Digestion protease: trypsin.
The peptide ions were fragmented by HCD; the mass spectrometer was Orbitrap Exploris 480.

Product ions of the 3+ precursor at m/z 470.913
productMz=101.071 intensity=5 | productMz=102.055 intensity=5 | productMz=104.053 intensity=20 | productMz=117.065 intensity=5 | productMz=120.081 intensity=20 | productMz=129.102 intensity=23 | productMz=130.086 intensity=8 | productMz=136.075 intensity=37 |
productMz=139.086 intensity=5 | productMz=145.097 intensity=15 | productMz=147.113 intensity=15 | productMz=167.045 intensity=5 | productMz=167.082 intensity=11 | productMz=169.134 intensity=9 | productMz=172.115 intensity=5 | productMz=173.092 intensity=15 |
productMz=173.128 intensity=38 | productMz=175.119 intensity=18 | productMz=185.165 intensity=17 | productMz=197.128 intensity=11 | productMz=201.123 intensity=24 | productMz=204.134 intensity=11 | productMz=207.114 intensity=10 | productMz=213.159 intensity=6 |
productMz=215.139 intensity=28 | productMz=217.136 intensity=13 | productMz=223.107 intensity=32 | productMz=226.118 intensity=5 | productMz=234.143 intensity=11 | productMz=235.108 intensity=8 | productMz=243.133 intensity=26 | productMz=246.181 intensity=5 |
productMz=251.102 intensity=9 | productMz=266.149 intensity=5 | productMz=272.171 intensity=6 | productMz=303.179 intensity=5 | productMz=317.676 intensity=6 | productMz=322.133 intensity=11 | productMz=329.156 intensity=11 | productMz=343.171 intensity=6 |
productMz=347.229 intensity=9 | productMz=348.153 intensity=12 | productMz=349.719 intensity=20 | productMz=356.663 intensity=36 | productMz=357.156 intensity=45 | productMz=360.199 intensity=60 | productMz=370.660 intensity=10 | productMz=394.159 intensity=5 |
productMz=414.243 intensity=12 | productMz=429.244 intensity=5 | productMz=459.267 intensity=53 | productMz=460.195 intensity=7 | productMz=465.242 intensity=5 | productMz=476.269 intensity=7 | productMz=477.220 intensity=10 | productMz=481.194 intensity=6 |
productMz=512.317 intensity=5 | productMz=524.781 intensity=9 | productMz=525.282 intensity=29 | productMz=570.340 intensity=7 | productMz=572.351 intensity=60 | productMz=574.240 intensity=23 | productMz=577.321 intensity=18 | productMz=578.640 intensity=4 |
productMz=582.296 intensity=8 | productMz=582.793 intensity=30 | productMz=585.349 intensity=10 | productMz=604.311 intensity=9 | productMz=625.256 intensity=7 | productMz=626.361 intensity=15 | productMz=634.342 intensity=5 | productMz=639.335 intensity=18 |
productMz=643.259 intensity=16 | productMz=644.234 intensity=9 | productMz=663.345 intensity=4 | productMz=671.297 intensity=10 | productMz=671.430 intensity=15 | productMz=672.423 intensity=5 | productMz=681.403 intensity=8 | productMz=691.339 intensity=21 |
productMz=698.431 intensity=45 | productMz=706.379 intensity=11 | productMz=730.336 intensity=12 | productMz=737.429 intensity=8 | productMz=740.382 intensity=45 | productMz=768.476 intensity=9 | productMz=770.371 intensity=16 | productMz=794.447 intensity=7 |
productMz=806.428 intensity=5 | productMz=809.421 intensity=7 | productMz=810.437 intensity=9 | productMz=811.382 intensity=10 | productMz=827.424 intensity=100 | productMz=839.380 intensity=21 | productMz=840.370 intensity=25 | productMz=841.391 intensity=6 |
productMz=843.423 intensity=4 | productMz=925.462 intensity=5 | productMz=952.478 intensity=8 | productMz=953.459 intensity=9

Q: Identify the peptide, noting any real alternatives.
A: RGDMNS(-18.01)PVLVGGAR (90%)

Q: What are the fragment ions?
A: {"M immonium": 104.05, "y1": 175.12, "S(-18.01)PV internal": 266.15, "y3": 303.18, "b6 2+": 322.13, "b3": 329.16, "y4-NH3": 343.17, "y4": 360.20, "b7 2+": 370.66, "y5": 459.27, "b4": 460.20, "prec-NH3 3+": 465.24, "y10 2+": 476.27, "y6": 572.35, "b5": 574.24, "b6-H2O": 625.26, "b6": 643.26, "y8": 768.48, "a8": 811.38, "b8": 839.38, "b9": 952.48}

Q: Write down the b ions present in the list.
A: b3, b4, b5, b6, b7, b8 and b9.